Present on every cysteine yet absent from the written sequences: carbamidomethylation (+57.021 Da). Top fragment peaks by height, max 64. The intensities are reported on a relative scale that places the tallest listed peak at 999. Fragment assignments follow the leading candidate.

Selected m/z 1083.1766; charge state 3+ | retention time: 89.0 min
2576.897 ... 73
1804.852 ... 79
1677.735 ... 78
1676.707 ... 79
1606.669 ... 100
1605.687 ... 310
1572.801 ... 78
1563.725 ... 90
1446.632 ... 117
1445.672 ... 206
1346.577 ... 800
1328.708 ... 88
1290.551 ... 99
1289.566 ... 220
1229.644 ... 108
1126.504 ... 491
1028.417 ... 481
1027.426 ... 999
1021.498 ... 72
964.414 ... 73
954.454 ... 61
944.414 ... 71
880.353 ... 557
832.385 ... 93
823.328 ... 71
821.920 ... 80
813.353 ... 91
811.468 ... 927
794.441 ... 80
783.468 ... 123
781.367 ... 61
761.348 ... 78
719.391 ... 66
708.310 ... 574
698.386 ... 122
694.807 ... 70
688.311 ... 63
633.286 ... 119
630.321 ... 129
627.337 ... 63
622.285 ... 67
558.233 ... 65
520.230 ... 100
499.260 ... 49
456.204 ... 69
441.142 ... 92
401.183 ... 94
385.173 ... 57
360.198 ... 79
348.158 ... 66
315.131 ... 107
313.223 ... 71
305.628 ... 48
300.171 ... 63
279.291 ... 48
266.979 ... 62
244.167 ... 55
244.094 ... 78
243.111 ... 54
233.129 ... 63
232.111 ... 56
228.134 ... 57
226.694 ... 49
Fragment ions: 360.20 = y3+; 520.23 = y4+; 708.31 = y6+; 823.33 = y7+; 880.35 = y8+; 1027.43 = y9+; 1126.50 = y10+; 1289.57 = y11+; 1346.58 = y12+; 1445.67 = y13+; 1605.69 = y14+; 1676.71 = y15+; 313.22 = b3+; 698.39 = b7+; 811.47 = b8+; 1229.64 = b12+; 1328.71 = b13+; 821.92 = b16++; 794.44 = b8-NH3+; 783.47 = a8+; 244.09 = internal-DQ; 315.13 = internal-DAQ; 348.16 = internal-PYS; 633.29 = internal-PYSAVD
Possible peptides:
1. KALADAQIPYSAVDQACVGYVFGDSTCGQR	secure, 99%
Molecular formula: C139H215N39O47S2
Theoretical neutral mass: 3246.5074 Da
Backbone bonds with an ion: 17 of 29
From protein: Sterol carrier protein 2 (SCP2, P22307)
Location: 45-74
Taxon: Homo sapiens
Precursor neutral mass: 3246.508 Da
Order not shown by the fragments: K1-L3, A4-Q7, P9-A12, D14-Q15, S25-T26, G28-R30

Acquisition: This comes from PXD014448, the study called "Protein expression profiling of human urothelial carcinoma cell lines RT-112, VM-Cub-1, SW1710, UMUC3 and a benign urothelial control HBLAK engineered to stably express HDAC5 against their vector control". The origin of the sample is Homo sapiens. Sample details: strain: RT-112; material: cultured cells; genotype: empty vector control; health: urothelial carcinoma; medium: DMEM GlutaMAX with 10% fetal calf serum. Proteolysis was carried out with trypsin. MS/MS on Q Exactive, fragmentation by HCD.